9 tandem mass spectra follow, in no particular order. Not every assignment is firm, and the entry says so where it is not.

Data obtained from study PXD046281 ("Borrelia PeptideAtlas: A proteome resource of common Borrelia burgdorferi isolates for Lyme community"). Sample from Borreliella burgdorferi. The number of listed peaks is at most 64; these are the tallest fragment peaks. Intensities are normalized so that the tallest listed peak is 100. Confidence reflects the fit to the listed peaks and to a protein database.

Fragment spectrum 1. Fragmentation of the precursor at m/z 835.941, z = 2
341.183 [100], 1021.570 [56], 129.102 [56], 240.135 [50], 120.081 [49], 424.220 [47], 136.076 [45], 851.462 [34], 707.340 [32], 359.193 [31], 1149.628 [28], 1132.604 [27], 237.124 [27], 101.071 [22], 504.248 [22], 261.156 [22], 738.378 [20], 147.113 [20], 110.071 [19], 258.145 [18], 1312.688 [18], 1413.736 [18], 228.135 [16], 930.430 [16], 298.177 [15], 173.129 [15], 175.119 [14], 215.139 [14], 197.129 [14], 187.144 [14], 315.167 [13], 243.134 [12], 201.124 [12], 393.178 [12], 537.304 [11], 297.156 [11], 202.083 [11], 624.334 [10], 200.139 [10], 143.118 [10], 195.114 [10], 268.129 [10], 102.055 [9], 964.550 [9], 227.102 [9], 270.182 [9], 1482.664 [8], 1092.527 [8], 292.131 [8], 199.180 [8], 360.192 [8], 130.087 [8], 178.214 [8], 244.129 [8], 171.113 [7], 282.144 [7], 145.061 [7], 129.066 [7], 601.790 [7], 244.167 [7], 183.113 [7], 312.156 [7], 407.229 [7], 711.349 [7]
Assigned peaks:
- y1 +K, 147.113
- y2 +N, 261.156
- y3 +Y, 424.220
- y4 +I, 537.304
- y5 +S, 624.334
- y6 +N, 738.378
- y7 +L, 851.462
- y8 +I, 964.550
- y9 +G, 1021.570
- y10 +Q, 1149.628
- y11 +Y, 1312.688
- y12 +T, 1413.736
- y1-18, 129.102
- y1-17, 130.087
- y2-17, 244.129
- y10-17, 1132.604
- int. LNS-18, 297.156
- int. LNS, 315.167
- int. TYQ, 393.178
- immonium Q, 101.071
- immonium Y, 136.076
Putative peptide: (ac)-TITYQGILNSIYNK at M+1 (confidence 99%)
Elemental formula: C76H120N18O24
Theoretical neutral mass: 1668.8723 Da
Share of listed intensity explained: 42%
Bond coverage: 12 of 13

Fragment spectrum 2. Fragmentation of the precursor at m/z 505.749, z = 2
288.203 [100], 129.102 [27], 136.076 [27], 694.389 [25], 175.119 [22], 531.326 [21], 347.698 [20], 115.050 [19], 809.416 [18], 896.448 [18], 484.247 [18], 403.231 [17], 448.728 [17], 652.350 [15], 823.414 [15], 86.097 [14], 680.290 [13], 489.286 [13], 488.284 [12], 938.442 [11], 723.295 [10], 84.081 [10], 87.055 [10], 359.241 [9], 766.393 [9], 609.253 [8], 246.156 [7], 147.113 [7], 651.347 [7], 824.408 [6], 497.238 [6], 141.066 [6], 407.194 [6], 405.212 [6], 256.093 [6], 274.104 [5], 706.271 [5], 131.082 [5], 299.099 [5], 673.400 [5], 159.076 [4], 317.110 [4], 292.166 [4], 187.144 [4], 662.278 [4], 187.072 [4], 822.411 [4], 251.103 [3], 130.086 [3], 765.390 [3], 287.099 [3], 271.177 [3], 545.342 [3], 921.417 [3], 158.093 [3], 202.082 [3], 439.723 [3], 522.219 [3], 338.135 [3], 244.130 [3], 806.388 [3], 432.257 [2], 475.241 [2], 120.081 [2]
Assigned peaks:
- y1 +R, 175.119
- y2 +I, 288.203
- y3 +D, 403.231
- y4 +K, 531.326
- y5 +Y, 694.389
- y5^2, 347.698
- y6 +D, 809.416
- y6^2, 405.212
- y7 +S, 896.448
- y7^2, 448.728
- y1-17, 158.093
- y2-17, 271.177
- y7-18^2, 439.723
- int. KD, 244.130
- int. YK, 292.166
- int. DYK, 407.194
- int. DYKD, 522.219
- immonium K-17, 84.081
- immonium L/I, 86.097
- immonium Y, 136.076
Putative peptide: (ac)-ASDYKDIR at M+1 (confidence 90%)
Elemental formula: C43H68N12O16
Theoretical neutral mass: 1008.4876 Da
Share of listed intensity explained: 52%
Bond coverage: 7 of 7

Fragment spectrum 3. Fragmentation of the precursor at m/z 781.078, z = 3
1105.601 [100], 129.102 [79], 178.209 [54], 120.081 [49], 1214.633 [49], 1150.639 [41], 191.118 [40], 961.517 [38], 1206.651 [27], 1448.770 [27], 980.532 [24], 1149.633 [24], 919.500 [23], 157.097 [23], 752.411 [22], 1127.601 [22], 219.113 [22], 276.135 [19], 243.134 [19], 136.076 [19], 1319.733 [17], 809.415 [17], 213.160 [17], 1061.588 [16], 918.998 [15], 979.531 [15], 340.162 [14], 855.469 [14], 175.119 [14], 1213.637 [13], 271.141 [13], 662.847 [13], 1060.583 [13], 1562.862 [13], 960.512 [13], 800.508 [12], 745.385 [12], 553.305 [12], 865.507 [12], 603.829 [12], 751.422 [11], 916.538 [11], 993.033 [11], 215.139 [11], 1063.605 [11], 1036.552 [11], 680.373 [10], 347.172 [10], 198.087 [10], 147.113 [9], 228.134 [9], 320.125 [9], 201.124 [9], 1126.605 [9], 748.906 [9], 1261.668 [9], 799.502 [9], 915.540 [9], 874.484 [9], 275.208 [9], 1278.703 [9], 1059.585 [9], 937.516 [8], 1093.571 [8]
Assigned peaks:
- y1 +R, 175.119
- y6, 680.373
- y7 +E, 809.415
- y8 +K, 937.516
- y10 +PA, 1105.601
- y10^2, 553.305
- y11 +T, 1206.651
- y11^2, 603.829
- y12 +L, 1319.733
- y13 +E, 1448.770
- y17^2, 918.998
- y20^2 +N(deam)SF, 1093.571
- y8-18, 919.500
- a2, 243.134
- int. FGA, 276.135
- immonium F, 120.081
Putative peptide: (ac)-IN(deam)SFGAFIELTPAKEGFLSTR (confidence 95%); else (ac)-INSFGAFIELTPAKEGFLSTR at M+1 (confidence 5%)
Elemental formula: C108H165N25O33
Theoretical neutral mass: 2340.2002 Da
Share of listed intensity explained: 31%
Bond coverage: 10 of 20

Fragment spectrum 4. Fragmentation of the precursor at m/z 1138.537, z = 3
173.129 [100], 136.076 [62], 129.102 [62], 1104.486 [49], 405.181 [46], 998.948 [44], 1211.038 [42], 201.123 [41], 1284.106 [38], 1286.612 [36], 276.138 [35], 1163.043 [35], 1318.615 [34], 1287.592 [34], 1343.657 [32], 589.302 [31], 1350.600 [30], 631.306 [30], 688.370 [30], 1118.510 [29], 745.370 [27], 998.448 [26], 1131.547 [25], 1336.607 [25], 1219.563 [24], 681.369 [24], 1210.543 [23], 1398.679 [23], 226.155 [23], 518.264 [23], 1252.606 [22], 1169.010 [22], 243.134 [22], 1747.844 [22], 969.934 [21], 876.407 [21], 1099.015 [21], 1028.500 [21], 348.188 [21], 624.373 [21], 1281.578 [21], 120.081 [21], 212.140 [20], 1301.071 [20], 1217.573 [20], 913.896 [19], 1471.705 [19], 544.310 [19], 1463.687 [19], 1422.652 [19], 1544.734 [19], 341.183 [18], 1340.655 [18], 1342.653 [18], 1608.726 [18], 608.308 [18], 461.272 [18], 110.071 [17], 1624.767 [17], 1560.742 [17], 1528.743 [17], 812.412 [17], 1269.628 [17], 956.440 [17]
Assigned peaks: none
Putative peptide: unassigned

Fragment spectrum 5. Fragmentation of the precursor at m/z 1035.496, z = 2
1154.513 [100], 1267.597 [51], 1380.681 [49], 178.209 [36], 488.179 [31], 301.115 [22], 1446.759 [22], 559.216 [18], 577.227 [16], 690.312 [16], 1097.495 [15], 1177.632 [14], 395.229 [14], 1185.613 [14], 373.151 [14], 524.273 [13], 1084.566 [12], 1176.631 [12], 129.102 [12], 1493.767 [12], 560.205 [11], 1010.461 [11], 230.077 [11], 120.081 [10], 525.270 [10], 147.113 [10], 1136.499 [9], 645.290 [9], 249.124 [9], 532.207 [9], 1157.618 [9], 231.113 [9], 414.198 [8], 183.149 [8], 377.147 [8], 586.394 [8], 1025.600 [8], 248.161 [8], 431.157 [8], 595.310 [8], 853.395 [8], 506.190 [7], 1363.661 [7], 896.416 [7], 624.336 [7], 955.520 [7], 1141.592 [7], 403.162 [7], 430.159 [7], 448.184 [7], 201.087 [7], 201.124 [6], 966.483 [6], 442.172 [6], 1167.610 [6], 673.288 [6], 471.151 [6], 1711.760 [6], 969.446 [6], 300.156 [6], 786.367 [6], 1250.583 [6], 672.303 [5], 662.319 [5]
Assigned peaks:
- y1 +K, 147.113
- y2 +T, 248.161
- y3 +F, 395.229
- y4 +E, 524.273
- y5 +A, 595.310
- b3 +(pyro)-EFN, 373.151
- b4 +D, 488.179
- b5 +A, 559.216
- b6 +I, 672.303
- y1-18, 129.102
- y8-18, 896.416
- y9-18, 1010.461
- y10-18, 1097.495
- y11-18, 1154.513
- y12-18, 1267.597
- y13-18, 1380.681
- y14-18, 1493.767
- b4-17, 471.151
- a2, 231.113
- int. AE, 201.087
- int. ND, 230.077
- int. FT, 249.124
- int. DAI, 300.156
- int. NDA, 301.115
- int. FND, 377.147
- int. NDAI, 414.198
- int. FNDA, 448.184
- immonium F, 120.081
Putative peptide: (pyro)-EFNDAILIGSNN(deam)GFAEFTK (confidence 55%); else (pyro)-EFNDAILIGSN(deam)NGFAEFTK (confidence 40%)

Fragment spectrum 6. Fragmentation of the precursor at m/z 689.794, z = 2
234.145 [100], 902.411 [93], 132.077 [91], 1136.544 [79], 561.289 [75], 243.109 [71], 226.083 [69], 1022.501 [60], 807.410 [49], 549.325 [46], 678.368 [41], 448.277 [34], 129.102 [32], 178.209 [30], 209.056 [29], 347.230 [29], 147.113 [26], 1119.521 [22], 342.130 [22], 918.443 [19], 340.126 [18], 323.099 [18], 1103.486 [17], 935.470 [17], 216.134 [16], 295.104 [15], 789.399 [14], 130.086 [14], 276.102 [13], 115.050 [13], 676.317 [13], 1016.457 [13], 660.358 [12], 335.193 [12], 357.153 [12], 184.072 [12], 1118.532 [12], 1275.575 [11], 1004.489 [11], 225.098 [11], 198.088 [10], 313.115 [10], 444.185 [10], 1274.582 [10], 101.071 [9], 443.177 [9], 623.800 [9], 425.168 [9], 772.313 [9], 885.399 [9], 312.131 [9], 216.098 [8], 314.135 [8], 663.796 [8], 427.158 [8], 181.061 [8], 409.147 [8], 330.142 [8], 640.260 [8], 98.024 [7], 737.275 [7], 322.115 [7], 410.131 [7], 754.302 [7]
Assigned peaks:
- y1 +K, 147.113
- y3 +ST, 335.193
- y5 +PE, 561.289
- y6 +D, 676.317
- y8 +PE, 902.411
- y9 +N, 1016.457
- y10 +S, 1103.486
- b3 +GAM(ox), 276.102
- y1-18, 129.102
- y1-17, 130.086
- b8-64, 754.302
- a2, 101.071
- int. PES, 314.135
- int. PED, 342.130
Putative peptide: GAM(ox)SNPEDPESTK (confidence 98%)
Elemental formula: C54H87N15O25S
Theoretical neutral mass: 1377.5718 Da
Share of listed intensity explained: 24%
Bond coverage: 7 of 12

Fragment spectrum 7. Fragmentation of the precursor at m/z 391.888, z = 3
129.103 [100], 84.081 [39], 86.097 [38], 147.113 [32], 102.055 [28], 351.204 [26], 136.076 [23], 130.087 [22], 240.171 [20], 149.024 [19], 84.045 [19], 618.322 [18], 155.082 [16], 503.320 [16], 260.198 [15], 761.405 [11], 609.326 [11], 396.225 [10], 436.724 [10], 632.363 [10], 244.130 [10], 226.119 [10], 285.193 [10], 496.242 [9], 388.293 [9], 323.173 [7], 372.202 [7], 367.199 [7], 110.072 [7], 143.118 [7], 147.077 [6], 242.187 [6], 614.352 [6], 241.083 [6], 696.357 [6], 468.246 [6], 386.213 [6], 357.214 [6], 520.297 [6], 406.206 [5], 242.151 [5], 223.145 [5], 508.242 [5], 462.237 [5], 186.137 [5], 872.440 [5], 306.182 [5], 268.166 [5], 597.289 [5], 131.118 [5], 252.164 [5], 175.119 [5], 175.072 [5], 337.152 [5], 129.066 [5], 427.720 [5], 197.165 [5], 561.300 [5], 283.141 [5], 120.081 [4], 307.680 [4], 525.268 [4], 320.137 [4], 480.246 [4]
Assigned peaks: none
Putative peptide: unknown

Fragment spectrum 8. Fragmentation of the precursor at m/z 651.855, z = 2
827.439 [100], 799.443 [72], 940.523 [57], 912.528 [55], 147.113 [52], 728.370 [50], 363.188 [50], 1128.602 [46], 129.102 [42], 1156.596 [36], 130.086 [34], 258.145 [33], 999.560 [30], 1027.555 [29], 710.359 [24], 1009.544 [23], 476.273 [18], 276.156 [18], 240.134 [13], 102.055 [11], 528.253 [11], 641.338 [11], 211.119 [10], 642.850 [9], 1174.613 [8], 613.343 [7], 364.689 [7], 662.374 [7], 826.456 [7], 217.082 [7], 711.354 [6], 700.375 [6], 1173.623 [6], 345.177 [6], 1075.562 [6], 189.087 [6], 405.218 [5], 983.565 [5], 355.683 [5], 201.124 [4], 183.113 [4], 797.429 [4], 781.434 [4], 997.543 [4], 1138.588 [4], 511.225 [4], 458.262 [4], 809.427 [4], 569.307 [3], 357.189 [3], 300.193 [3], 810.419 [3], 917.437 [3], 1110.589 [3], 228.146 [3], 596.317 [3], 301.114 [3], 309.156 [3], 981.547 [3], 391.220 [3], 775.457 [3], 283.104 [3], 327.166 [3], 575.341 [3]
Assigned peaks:
- y1 +K, 147.113
- y2 +E, 276.156
- y3 +S, 363.188
- y4 +I, 476.273
- b3 +DLQ, 357.189
- b7, 827.439
- b8 +I, 940.523
- b9 +S, 1027.555
- b10 +E, 1156.596
- y1-18, 129.102
- y1-17, 130.086
- y2-18, 258.145
- y3-18, 345.177
- y4-18, 458.262
- y6-18, 700.375
- b7-18, 809.427
- b7-17, 810.419
- b7-18^2, 405.218
- b9-18, 1009.544
- b10-18, 1138.588
- a2, 201.124
- a7, 799.443
- a8, 912.528
- a9, 999.560
- a10, 1128.602
- p-18^2, 642.850
- int. SE-28, 189.087
- int. SE, 217.082
- immonium E, 102.055
Putative peptide: DLQN(deam)LNKISEK (confidence 45%); else DLQNLN(deam)KISEK (confidence 40%)

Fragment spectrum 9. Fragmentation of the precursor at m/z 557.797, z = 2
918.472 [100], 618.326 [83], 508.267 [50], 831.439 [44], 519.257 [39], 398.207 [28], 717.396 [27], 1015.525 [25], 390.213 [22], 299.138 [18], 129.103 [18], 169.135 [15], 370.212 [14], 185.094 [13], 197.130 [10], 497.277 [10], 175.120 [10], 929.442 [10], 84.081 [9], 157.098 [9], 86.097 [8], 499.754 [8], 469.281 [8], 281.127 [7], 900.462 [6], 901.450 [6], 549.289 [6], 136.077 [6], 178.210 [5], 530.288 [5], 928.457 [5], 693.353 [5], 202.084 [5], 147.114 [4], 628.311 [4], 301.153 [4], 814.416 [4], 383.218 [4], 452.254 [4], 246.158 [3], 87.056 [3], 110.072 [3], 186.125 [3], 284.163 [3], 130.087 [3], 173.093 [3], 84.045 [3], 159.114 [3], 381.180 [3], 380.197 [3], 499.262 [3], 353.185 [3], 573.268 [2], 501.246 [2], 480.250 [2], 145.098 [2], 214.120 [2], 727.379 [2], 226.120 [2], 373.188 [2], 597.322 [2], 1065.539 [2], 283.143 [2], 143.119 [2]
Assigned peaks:
- y1 +K, 147.114
- y3 +WG, 390.213
- y6 +LN(deam)V, 717.396
- b2 +(ac)-QQ, 299.138
- b3 +V, 398.207
- y1-18, 129.103
- y1-17, 130.087
- y2-18, 186.125
- y3-17, 373.188
- b2-18, 281.127
- b3-18, 380.197
- b3-17, 381.180
- a3, 370.212
- p-17^2, 549.289
- immonium Q-17, 84.045
- immonium K-17, 84.081
- immonium L/I, 86.097
Putative peptide: (ac)-QQVLN(deam)VWGK (confidence 99%)
Elemental formula: C51H79N13O15
Theoretical neutral mass: 1113.5819 Da
Share of listed intensity explained: 25%
Bond coverage: 4 of 8